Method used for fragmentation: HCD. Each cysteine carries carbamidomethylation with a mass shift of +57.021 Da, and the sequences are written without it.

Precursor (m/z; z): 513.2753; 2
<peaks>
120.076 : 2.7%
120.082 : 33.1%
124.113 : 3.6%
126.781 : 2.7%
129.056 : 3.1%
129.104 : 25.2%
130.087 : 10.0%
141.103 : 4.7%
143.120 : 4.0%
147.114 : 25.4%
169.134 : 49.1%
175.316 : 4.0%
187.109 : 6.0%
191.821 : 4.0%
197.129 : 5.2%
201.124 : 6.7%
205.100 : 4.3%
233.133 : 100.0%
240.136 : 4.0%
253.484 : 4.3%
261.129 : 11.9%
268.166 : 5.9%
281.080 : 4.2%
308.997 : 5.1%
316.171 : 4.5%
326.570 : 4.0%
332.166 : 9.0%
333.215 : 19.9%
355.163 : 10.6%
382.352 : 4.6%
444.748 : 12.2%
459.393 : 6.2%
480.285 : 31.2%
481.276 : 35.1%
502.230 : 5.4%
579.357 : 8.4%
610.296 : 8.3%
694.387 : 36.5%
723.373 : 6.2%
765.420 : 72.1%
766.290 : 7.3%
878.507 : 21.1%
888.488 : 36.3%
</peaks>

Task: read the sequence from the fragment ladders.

The precursor at m/z 513.2753, charge 2+, has a neutral mass of 1024.536 Da.

Series: y; read from: C-terminus; start: water plus a proton (19.018):
y1 147.114: +128.096 = K
y3 333.215: +186.101 = a gap (could be S + V, in either order)
y4 480.285: +147.070 = F
y5 579.357: +99.072 = V
y6 694.387: +115.030 = D
y7 765.420: +71.033 = A
y8 878.507: +113.087 = L/I
Mass difference, last y ion to MH+: 147.04 = M(+15.99)

b fragments, read from the N-terminus, starting with one proton (1.007):
b2 261.129: +260.122 = a gap (could be L/I + M(+15.99), or P + Y, in either order)
b3 332.166: +71.037 = A

Reading, N- to C-terminus: M(ox)LADVF<186.101>K (unresolved stretches are given as masses). L is written for L/I.

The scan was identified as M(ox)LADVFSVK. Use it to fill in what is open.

SV accounts for the 186.101 gap (calc. 186.100).
Peptide mass: 1024.526 Da (calculated).

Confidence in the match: firm
Matched peaks:
120.082: immonium F
129.104: y1-H2O
130.087: y1-NH3
147.114: y1
187.109: internal-SV
197.129: b2-CH4SO
233.133: a2
261.129: b2
268.166: b3-CH4SO
332.166: b3
333.215: y3
480.285: y4
481.276: parent-CH4SO++
579.357: y5
694.387: y6
765.420: y7
878.507: y8